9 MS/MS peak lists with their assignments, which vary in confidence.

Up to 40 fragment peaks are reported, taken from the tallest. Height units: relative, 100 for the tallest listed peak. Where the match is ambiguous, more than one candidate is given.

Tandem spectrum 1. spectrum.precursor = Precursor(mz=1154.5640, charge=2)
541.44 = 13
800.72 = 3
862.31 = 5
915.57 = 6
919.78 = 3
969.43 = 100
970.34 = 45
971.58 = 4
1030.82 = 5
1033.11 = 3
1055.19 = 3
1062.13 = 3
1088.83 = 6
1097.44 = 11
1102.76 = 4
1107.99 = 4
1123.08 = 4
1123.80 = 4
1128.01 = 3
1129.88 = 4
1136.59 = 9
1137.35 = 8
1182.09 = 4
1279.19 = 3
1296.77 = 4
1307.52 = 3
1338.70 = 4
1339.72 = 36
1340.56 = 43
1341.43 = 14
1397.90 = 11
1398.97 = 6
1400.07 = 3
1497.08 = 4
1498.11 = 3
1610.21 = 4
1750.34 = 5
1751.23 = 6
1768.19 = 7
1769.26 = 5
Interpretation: DAIGNDILVTEW(diox)LASHPPGDR
Chance of being right: 40%
Close rivals: none found
Peak identities:
y5	541.44
y11	1296.77
y12 +T	1397.90
y13 +V	1497.08
y14 +L	1610.21
y15^2 +I	862.31
y16^2 +D	919.78
y20^2	1097.44
b16	1768.19
b11-H2O	1123.80
y12 iso1	1398.97
y13 iso1	1498.11
b16 iso1	1769.26

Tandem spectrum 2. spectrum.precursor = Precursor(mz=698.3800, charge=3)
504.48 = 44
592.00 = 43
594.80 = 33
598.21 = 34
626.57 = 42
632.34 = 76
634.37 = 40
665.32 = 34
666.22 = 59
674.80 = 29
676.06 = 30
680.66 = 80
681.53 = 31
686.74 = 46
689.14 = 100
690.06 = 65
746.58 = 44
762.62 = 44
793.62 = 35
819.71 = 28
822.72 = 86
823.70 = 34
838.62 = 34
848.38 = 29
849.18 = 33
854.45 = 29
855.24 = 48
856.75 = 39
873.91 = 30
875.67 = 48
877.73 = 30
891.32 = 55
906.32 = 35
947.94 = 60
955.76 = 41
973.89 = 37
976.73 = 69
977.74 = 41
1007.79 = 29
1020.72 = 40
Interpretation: VVLHSILGPSITEFDHAEK selected as M+1
Chance of being right: 90%
Close rivals: none found
Explained intensity: 34%
Peak identities:
y6	746.58
y7 +E	875.67
y8 +T	976.73
y12^2	666.22
y15^2 +SIL	822.72
y16^2 +H	891.32
y17^2 +L	947.94
b7	762.62
b8 +G	819.71
b16^2	873.91
b18^2 +AE	973.89
y8 iso1	977.74

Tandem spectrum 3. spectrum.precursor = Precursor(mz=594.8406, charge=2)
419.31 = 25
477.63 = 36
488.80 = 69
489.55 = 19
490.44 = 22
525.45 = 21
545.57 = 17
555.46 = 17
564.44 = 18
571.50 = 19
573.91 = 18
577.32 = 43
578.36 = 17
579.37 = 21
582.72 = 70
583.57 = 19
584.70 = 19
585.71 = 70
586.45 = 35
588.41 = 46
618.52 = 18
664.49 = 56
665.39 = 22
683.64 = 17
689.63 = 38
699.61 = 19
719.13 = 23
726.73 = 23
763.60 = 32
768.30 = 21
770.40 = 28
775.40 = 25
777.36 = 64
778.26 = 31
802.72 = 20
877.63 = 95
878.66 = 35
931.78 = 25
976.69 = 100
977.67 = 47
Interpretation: VLVNVW(diox)SIAR
Chance of being right: 85%
Close rivals: none found
Error: +0.3 ppm
Explained intensity: 41%
Peak identities:
y5	664.49
y6 +V	763.60
y7 +N	877.63
y8 +V	976.69
y8^2	488.80
y9^2 +L	545.57
b5	525.45
parent-H2O^2	585.71
y5 iso1	665.39
y7 iso1	878.66
y8 iso1	977.67

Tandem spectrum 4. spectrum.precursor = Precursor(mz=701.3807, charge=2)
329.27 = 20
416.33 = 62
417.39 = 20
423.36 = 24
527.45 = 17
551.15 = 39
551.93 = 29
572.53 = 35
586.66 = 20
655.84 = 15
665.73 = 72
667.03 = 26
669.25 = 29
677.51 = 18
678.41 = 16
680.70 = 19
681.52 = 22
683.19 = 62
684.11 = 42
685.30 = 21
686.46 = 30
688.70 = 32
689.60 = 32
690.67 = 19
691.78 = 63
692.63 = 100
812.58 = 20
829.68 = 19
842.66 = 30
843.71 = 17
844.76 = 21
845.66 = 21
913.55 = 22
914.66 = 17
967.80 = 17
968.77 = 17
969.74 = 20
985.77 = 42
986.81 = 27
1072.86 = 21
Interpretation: VSLTSAGNVGVSPGR selected as M+1
Chance of being right: 60%
Close rivals: none found
Peak identities:
y3 +PGR	329.27
y4 +S	416.33
y6 +GV	572.53
y9 +GNV	842.66
y10 +A	913.55
b9	829.68
b11 +GV	985.77
b12 +S	1072.86
b9-NH3	812.58
b11-H2O	967.80
b11-NH3	968.77
parent-H2O^2	691.78
y4 iso1	417.39
y9 iso1	843.71
y10 iso1	914.66
b11 iso1	986.81

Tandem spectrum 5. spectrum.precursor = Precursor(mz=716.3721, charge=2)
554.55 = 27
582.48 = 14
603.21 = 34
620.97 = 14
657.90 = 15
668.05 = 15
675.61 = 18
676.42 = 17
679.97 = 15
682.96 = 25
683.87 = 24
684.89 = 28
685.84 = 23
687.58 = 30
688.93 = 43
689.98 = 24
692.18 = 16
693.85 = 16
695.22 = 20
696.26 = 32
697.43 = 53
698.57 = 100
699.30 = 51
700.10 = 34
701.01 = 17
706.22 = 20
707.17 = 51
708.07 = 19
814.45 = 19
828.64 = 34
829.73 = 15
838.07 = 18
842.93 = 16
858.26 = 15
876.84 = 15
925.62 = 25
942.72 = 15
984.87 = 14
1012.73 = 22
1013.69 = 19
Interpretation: unidentified

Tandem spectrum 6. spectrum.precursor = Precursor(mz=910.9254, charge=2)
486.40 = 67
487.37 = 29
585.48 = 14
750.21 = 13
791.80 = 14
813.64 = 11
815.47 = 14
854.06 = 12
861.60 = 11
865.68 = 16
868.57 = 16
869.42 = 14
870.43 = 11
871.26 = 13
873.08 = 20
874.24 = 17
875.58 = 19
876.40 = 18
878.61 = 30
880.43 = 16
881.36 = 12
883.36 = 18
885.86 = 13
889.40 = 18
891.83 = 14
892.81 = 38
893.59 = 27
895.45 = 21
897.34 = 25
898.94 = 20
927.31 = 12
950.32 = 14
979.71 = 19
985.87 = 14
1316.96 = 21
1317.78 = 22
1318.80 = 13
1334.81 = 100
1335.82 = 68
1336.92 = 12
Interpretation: unknown

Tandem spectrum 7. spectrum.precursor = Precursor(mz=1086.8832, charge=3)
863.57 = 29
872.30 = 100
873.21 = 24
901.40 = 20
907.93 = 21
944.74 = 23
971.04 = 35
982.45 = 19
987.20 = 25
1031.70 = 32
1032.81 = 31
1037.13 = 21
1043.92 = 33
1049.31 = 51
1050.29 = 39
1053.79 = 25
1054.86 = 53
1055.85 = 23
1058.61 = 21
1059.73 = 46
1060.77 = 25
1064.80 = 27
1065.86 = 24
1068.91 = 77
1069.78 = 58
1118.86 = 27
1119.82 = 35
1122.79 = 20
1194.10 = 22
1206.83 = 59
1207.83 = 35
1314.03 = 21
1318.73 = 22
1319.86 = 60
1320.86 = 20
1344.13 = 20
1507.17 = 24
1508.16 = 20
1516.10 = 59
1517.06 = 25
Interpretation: IPLANLEASLQSYDPSESPFDIHSVSVDVK selected as M+1
Chance of being right: 50%
Close rivals: none found
Peak identities:
y16^2	872.30
y19^2 +SYD	1054.86
y20^2 +Q	1118.86
y24^2	1318.73
b28^2	1507.17

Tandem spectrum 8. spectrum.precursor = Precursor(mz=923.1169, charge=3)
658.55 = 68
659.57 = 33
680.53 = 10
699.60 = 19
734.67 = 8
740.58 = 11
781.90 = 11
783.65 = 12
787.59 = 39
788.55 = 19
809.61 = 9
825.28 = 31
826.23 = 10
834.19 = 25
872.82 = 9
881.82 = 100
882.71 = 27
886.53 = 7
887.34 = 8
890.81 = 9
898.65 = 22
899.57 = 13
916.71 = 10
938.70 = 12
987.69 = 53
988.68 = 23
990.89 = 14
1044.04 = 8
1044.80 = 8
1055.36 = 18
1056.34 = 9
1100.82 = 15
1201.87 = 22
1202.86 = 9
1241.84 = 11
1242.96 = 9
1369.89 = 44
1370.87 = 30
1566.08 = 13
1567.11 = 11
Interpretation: AEPPSVVEESTDQPVTLAEEPASIDR selected as M+1
Chance of being right: 90%
Close rivals: none found
Explained intensity: 87%
Peak identities:
y6	658.55
y7 +E	787.59
y8 +E	916.71
y9 +A	987.69
y10 +L	1100.82
y11 +T	1201.87
y13^2 +PV	699.60
y19^2	1044.04
b7	680.53
b8 +E	809.61
b9 +E	938.70
b12 +STD	1241.84
b13 +Q	1369.89
b15 +PV	1566.08
b15^2	783.65
b16^2 +T	834.19
b17^2 +L	890.81
b19^2 +AE	990.89
b20^2 +E	1055.36
y8-H2O	898.65
b16-H2O^2	825.28
b17-H2O^2	881.82
y6 iso1	659.57
y7 iso1	788.55
y8-H2O iso1	899.57
y9 iso1	988.68
y11 iso1	1202.86
b12 iso1	1242.96
b13 iso1	1370.87
b15 iso1	1567.11

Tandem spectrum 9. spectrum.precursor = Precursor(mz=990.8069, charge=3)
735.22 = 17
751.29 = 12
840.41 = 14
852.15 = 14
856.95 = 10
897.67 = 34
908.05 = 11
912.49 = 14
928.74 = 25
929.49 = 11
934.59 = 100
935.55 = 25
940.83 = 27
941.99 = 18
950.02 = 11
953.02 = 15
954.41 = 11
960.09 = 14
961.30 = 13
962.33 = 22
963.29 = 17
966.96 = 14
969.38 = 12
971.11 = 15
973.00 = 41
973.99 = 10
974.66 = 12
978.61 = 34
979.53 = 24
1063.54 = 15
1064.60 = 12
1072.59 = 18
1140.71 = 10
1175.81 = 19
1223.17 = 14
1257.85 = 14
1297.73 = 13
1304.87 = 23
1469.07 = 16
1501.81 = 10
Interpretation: APHTAVHIFGGSPNNPNGEDLGNFYSAGK selected as M+2
Chance of being right: 70%
Close rivals: APHTAVHIFGGSPNNPN(deam)GEDLGNFYSAGK selected as M+1 (prob. 5%)
A deamidated peptide is hard to tell from a heavier isotope of the unmodified one.
Peak identities, taking the likeliest candidate:
y12	1257.85
y14 +PN	1469.07
y14^2	735.22
y17^2 +PNN	897.67
y27^3	934.59
b9	974.66
b12 +GGS	1175.81
b15^2 +PNN	751.29

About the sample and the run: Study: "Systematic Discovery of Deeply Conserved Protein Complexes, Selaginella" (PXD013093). Source species: Selaginella moellendorffii. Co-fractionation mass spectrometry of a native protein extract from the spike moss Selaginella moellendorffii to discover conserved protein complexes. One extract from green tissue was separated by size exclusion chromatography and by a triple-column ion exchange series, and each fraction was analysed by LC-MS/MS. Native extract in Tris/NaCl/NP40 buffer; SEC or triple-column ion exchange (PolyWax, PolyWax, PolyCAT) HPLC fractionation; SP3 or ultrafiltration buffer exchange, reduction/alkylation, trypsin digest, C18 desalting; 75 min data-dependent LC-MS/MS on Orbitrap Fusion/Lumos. The sample was digested using trypsin. Instrument = Orbitrap Fusion Lumos. Fragment m/z values are accurate only to about 0.5.